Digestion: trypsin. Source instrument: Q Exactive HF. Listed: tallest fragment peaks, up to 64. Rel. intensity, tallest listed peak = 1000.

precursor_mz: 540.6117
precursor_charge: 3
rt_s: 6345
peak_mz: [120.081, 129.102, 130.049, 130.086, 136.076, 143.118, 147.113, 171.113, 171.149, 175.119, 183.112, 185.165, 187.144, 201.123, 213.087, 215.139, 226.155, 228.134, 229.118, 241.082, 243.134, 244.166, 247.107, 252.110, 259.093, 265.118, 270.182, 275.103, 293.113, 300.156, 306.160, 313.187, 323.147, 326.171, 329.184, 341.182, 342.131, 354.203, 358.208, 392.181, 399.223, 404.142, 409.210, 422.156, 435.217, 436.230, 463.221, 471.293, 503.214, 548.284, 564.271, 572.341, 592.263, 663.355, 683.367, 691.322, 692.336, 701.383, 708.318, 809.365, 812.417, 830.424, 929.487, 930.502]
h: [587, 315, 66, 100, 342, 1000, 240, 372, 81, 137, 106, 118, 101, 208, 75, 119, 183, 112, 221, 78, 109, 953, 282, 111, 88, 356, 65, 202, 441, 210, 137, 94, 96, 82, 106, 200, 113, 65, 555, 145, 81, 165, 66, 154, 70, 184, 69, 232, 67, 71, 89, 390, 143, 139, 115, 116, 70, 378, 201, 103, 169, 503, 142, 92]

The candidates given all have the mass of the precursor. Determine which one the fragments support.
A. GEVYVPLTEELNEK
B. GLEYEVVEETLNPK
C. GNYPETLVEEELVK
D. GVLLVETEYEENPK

The answer is B.

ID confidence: 99%
Identified fragments: 129.102 is y1-18, 130.086 is y1-17, 136.076 is Imm-Y, 143.118 is a2, 147.113 is y1, 171.113 is b2, 187.144 is internal-TL-28, 201.123 is internal-EV-28, 215.139 is internal-TL, 226.155 is y2-18, 228.134 is internal-LN, 229.118 is internal-EV, 241.082 is internal-EE-18, 243.134 is internal-LE, 244.166 is y2, 259.093 is internal-EE, 265.118 is internal-EY-28, 275.103 is internal-EY-18, 293.113 is internal-EY, 300.156 is b3, 329.184 is internal-TLN, 341.182 is y3-17, 358.208 is y3, 392.181 is internal-YEV, 404.142 is internal-EYE-18, 422.156 is internal-EYE, 463.221 is b4, 471.293 is y4, 564.271 is a5, 572.341 is y5, 592.263 is b5, 683.367 is y6-18, 701.383 is y6, 812.417 is y7-18, 830.424 is y7, 929.487 is y8